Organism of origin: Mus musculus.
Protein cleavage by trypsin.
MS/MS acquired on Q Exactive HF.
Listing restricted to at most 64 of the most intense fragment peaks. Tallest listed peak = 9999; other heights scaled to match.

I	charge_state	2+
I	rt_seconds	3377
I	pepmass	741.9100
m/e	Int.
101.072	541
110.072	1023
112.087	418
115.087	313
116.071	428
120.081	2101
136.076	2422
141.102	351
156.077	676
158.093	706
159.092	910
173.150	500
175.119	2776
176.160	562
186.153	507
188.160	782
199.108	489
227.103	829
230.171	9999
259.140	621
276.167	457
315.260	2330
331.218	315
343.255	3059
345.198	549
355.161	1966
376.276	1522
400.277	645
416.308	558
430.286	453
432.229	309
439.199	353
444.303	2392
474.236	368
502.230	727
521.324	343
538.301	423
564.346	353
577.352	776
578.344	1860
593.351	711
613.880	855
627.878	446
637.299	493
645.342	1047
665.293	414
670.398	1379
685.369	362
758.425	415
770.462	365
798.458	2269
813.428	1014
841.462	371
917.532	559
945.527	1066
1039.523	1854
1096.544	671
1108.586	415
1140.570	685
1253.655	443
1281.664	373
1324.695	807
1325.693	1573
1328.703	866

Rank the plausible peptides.
[TMT6plex]-LTPEQFYVTR
Posterior probability: 90%

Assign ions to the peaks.
101.072 [Imm-Q], 112.087 [Imm-R-17], 120.081 [Imm-F], 136.076 [Imm-Y], 158.093 [y1-17], 175.119 [y1], 199.108 [internal TP], 227.103 [internal PE], 230.171 [intact tag], 259.140 [y2-17], 276.167 [y2], 315.260 [a1], 343.255 [b1], 355.161 [internal PEQ], 416.308 [a2], 439.199 [internal QFY], 444.303 [b2], 502.230 [internal PEQF], 538.301 [y4], 665.293 [internal PEQFY], 670.398 [b4], 685.369 [y5], 770.462 [a5], 798.458 [b5], 813.428 [y6], 917.532 [a6], 945.527 [b6], 1039.523 [y8], 1108.586 [b7], 1140.570 [y9]

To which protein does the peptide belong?
Methionine-R-sulfoxide reductase B2, mitochondrial (Msrb2, Q78J03), residues 51 to 60.

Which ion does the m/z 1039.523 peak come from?
The ion y8 gives the peak at m/z 1039.523; it corresponds to the last 8 residues (PEQFYVTR), charge 1+.